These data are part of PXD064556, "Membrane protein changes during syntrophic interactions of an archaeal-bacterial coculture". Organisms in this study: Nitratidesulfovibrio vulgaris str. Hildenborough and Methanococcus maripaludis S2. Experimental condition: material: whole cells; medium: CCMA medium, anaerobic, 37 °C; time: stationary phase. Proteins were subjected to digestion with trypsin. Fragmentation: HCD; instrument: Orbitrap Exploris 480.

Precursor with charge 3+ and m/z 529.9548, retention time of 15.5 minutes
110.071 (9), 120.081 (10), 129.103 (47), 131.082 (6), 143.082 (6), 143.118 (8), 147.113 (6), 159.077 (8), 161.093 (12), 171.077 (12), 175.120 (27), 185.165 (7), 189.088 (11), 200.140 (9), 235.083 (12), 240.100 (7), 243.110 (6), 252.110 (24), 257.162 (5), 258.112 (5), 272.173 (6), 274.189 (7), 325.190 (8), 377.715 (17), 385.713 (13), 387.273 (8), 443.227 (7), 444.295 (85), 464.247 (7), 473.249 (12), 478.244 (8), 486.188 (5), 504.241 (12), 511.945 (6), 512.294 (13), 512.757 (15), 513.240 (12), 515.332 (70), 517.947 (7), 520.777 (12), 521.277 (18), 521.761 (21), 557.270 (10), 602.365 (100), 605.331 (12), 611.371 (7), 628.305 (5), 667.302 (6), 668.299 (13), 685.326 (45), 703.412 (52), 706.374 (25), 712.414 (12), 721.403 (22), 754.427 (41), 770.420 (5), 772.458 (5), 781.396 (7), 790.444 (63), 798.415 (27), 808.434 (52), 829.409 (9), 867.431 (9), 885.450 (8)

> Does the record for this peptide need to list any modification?
No modification to report.

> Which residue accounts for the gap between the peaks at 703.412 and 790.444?
Subtraction gives 87.032, which matches the residue mass of serine (S) (87.032).

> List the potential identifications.
  AKNQDAGLSTSAGLVR, probability 98%

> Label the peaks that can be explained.
131.08 internal-SA-CO, 159.08 internal-SA, 161.09 internal-ST-CO, 171.08 internal-ST-H2O, 175.12 y1, 189.09 internal-ST, 200.14 b2, 243.11 internal-NQ, 257.16 y2-NH3, 274.19 y2, 387.27 y3, 443.23 b9²⁺, 444.30 y4, 515.33 y5, 557.27 b5, 602.37 y6, 628.31 b6, 668.30 b7-NH3, 685.33 b7, 703.41 y7, 770.42 a8, 790.44 y8, 798.42 b8, 867.43 b9-H2O, 885.45 b9

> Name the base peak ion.
The peak at m/z 602.365 is the ion y6, which here means the last 6 residues (SAGLVR), charge 1+.

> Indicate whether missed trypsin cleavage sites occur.
1 in total, after K2.

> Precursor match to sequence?
We calculate m/z 529.9532, so the error is +3.1 ppm.